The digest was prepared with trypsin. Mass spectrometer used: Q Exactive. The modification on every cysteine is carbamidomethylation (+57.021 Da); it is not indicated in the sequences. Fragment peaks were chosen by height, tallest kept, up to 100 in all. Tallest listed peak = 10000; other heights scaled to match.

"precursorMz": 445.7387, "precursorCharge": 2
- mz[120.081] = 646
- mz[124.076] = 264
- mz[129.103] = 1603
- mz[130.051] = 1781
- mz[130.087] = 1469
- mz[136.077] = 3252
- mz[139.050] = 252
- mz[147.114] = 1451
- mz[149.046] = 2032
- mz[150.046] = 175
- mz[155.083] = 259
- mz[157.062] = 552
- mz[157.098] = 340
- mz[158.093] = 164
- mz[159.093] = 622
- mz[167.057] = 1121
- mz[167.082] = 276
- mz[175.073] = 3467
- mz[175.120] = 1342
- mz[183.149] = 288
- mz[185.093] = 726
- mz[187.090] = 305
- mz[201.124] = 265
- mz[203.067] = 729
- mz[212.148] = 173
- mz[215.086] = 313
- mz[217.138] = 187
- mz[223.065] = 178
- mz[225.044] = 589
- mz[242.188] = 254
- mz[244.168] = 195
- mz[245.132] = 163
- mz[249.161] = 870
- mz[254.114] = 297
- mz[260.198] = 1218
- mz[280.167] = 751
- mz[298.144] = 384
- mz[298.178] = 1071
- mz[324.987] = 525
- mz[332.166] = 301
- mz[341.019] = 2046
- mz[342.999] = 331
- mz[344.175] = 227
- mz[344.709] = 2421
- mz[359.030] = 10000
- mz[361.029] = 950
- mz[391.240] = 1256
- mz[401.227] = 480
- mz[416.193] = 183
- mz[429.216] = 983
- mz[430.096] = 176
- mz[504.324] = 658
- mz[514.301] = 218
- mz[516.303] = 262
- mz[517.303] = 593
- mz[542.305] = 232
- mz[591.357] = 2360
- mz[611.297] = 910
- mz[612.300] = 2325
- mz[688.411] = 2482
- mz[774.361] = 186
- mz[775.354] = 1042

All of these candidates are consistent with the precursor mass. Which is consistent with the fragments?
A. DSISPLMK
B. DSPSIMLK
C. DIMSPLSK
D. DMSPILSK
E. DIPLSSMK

B
Matching the b and y ions to the spectrum gives 5 for A, 8 for B, 1 for C, 1 for D and 1 for E.

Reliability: confident
Matched peaks:
y1-18	129.103
y1-17	130.087
y1	147.114
a2	175.073
b2	203.067
y2-18	242.188
y2	260.198
internal PSI-18	280.167
internal PSI	298.178
internal SIM	332.166
y6^2	344.709
y3	391.240
internal PSIM	429.216
y4	504.324
internal PSIML	542.305
y5	591.357
y6	688.411